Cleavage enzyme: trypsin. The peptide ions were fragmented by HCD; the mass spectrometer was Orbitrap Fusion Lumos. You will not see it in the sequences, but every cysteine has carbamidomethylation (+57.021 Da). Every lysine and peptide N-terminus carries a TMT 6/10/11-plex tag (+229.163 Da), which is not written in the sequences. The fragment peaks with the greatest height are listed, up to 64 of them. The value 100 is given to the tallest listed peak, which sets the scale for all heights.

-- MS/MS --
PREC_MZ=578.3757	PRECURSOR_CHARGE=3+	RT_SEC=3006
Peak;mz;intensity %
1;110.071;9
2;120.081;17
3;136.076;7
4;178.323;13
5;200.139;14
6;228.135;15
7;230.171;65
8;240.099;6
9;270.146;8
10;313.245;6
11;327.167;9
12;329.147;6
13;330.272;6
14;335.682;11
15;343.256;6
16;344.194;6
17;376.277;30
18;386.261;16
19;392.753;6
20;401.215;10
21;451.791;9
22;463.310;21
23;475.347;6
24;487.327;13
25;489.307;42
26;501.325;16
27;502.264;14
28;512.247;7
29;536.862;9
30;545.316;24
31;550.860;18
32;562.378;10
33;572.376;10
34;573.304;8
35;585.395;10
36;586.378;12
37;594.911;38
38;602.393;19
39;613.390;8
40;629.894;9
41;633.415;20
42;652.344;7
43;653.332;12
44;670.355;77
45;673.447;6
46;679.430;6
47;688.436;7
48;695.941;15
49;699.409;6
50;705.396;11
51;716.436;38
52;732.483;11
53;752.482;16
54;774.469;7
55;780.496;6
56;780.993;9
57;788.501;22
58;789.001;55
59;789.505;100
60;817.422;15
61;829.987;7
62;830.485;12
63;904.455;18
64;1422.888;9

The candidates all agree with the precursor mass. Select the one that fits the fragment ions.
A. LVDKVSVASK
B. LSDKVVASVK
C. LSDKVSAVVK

Answer: B
Matched b and y ion counts: 7 for A, 15 for B and 11 for C.

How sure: 0.99
Assigned peaks:
376.277  y1 +K
475.347  y2 +V
562.378  y3 +S
633.415  y4 +A
732.483  y5 +V
594.911  y7++ +KV
695.941  y9++ +SD
343.256  b1 +L
545.316  b3 +SD
451.791  b4++ +K
501.325  b5++ +V
550.860  b6++ +V
586.378  b7++ +A
629.894  b8++ +S
679.430  b9++ +V
572.376  precursor-H2O+++
230.171  tag ion